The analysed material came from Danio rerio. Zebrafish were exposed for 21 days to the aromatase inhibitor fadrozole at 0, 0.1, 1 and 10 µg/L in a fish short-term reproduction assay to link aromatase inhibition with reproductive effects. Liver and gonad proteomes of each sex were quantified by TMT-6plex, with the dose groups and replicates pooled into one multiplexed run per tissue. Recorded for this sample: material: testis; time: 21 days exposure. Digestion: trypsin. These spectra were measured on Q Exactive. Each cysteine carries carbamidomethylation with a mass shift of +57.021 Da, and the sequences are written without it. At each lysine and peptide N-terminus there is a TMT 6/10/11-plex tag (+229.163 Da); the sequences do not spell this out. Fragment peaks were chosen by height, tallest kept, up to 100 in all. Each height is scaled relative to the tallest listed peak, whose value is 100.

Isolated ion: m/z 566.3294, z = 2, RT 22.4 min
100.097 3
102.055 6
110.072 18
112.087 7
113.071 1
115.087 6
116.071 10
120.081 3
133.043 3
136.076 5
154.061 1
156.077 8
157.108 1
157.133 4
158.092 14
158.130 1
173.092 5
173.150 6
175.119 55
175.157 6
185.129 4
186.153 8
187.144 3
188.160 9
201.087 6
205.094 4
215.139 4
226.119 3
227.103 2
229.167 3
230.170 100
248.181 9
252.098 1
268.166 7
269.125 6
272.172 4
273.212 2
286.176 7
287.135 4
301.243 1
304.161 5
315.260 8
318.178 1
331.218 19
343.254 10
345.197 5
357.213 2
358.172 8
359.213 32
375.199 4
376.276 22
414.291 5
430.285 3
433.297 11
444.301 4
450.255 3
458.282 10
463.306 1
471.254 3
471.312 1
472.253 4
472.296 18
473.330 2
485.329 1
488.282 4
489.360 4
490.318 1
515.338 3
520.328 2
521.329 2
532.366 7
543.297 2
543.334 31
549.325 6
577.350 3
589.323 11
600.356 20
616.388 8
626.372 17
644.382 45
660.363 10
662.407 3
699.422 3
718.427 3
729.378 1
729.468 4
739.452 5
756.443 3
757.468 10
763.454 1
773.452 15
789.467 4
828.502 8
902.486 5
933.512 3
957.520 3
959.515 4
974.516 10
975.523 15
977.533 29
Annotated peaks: 175.12 is y1 +R; 304.16 is y2 +E; 375.20 is y3 +A; 488.28 is y4 +I; 660.36 is y6 +AT; 773.45 is y7 +L; 359.21 is b1 +E; 472.30 is b2 +L; 543.33 is b3 +A; 644.38 is b4 +T; 757.47 is b5 +I; 828.50 is b6 +A; 157.11 is y1-H2O; 158.09 is y1-NH3; 287.14 is y2-NH3; 358.17 is y3-NH3; 471.25 is y4-NH3; 626.37 is b4-H2O; 739.45 is b5-H2O; 331.22 is a1; 444.30 is a2; 515.34 is a3; 616.39 is a4; 729.47 is a5; 268.17 is internal LAT-H2O; 286.18 is internal LAT; 357.21 is internal ATIA; 102.06 is imm E; 112.09 is imm R-NH3; 230.17 is intact tag
ID: ELATIAER - very high, 99%
PTMs: only the fixed ones; Formula: C46[13C]4H87N12[15N]O16; Theoretical neutral mass: 1130.6498 Da; Mass error: -4.9 ppm; Intensity explained: 54%; Backbone bonds with an ion: 7 of 7; Protein: Fructose-bisphosphate aldolase B (aldob, Q8JH71); Protein positions: 15-22; Taxon: Danio rerio; Order not shown by the fragments: none